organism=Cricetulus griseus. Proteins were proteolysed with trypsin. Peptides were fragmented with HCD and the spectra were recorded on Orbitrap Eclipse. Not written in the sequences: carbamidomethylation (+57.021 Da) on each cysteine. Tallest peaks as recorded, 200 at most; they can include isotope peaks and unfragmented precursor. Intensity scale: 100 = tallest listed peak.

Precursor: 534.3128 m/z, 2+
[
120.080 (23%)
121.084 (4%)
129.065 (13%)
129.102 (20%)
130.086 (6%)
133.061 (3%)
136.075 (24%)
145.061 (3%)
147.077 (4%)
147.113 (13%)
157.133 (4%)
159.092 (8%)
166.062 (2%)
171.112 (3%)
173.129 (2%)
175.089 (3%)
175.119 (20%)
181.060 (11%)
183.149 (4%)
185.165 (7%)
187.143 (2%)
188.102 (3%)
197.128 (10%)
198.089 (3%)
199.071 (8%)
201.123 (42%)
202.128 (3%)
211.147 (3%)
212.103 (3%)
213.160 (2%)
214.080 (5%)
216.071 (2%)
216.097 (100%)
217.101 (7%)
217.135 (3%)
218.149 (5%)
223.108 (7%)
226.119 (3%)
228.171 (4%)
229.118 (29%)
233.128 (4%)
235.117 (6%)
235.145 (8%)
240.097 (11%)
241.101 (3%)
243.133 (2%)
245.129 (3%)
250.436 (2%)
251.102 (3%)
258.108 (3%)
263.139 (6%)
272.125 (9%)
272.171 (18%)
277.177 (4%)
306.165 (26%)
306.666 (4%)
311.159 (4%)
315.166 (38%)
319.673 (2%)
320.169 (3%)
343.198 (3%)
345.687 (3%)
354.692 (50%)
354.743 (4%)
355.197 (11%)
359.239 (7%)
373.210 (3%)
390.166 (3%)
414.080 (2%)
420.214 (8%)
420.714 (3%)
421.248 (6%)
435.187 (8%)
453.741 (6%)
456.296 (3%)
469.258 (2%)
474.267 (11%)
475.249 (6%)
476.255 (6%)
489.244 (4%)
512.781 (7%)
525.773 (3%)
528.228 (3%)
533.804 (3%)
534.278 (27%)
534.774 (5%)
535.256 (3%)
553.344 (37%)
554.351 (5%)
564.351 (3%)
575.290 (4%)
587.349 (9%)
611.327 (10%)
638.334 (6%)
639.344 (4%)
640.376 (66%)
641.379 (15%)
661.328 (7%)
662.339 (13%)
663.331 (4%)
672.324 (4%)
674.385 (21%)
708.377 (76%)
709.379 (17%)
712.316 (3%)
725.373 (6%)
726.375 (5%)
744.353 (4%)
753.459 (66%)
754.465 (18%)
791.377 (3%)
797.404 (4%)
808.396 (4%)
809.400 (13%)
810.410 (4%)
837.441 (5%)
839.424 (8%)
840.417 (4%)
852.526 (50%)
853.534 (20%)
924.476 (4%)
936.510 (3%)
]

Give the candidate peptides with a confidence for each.
SQVISPPLAR (confidence 99%)

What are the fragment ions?
y1 175.119 | a2 188.102 | b2-18 198.089 | b2-17 199.071 | b2 216.097 | b2 13C 217.101 | y5^2 277.177 | b3 315.166 | y3 359.239 | y4 456.296 | y5 553.344 | y5 13C 554.351 | y6 640.376 | y6 13C 641.379 | y7 753.459 | y7 13C 754.465 | y8 852.526 | y8 13C 853.534

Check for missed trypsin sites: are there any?
No missed cleavages.

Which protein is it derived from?
Lamina-associated polypeptide 2, isoforms beta/delta/epsilon/gamma (H671_1g3499, A0A061ILB0), residues 364 to 373 (shared; other genes: 1).

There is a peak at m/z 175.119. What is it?
Ion: y1. m/z: 175.119. Corresponds to the last residue (R), charge 1+.